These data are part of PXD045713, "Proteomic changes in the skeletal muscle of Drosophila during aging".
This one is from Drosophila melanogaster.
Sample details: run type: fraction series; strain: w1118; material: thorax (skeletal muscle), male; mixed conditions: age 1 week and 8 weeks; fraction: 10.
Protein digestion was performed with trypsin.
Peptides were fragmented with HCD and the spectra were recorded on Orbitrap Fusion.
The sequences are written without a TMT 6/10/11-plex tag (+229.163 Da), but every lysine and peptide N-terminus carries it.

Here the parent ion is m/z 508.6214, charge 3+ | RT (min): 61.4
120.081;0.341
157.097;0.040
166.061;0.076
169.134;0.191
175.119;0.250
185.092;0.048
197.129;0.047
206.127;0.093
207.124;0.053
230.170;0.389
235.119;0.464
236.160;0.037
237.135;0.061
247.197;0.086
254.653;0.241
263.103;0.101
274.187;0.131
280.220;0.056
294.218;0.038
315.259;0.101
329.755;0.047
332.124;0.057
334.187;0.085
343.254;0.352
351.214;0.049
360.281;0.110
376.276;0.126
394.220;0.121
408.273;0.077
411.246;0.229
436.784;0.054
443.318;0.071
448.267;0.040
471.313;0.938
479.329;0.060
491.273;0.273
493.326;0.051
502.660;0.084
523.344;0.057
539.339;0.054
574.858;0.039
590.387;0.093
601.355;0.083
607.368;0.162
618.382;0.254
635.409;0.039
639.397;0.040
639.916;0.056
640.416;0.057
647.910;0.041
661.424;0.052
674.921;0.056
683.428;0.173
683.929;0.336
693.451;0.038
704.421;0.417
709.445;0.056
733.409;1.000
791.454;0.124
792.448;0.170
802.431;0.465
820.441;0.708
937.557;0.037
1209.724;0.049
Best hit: LQFDSPVPHVR (confidence 99%)
Molecular formula: C67[13C]4H111N18[15N]O18; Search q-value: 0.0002; Measured neutral mass: 1522.842 Da
Fragment annotation:
120.081;0.341 (imm F)
157.097;0.040 (internal SP-CO)
166.061;0.076 (?)
169.134;0.191 (internal PV-CO)
175.119;0.250 (y_1)
185.092;0.048 (internal SP)
197.129;0.047 (internal PV)
206.127;0.093 (y_3^2+)
207.124;0.053 (internal PH-CO)
230.170;0.389 (whole tag)
235.119;0.464 (internal PH)
236.160;0.037 (?)
237.135;0.061 (internal HV)
247.197;0.086 (?)
254.653;0.241 (y_4^2+)
263.103;0.101 (internal FD)
274.187;0.131 (y_2)
280.220;0.056 (?)
294.218;0.038 (?)
315.259;0.101 (a_1)
329.755;0.047 (?)
332.124;0.057 (?)
334.187;0.085 (internal VPH)
343.254;0.352 (b_1)
351.214;0.049 (?)
360.281;0.110 (?)
376.276;0.126 (?)
394.220;0.121 (y_3-NH3)
408.273;0.077 (?)
411.246;0.229 (y_3)
436.784;0.054 (?)
443.318;0.071 (a_2)
448.267;0.040 (?)
471.313;0.938 (b_2)
479.329;0.060 (?)
491.273;0.273 (y_4-NH3)
493.326;0.051 (?)
502.660;0.084 (?)
523.344;0.057 (?)
539.339;0.054 (?)
574.858;0.039 (?)
590.387;0.093 (a_3)
601.355;0.083 (b_3-NH3)
607.368;0.162 (y_5)
618.382;0.254 (b_3)
635.409;0.039 (?)
639.397;0.040 (?)
639.916;0.056 (?)
640.416;0.057 (?)
647.910;0.041 (?)
661.424;0.052 (?)
674.921;0.056 (?)
683.428;0.173 (?)
683.929;0.336 (?)
693.451;0.038 (?)
704.421;0.417 (y_6)
709.445;0.056 (?)
733.409;1.000 (b_4)
791.454;0.124 (y_7)
792.448;0.170 (a_5)
802.431;0.465 (b_5-H2O)
820.441;0.708 (b_5)
937.557;0.037 (?)
1209.724;0.049 (?)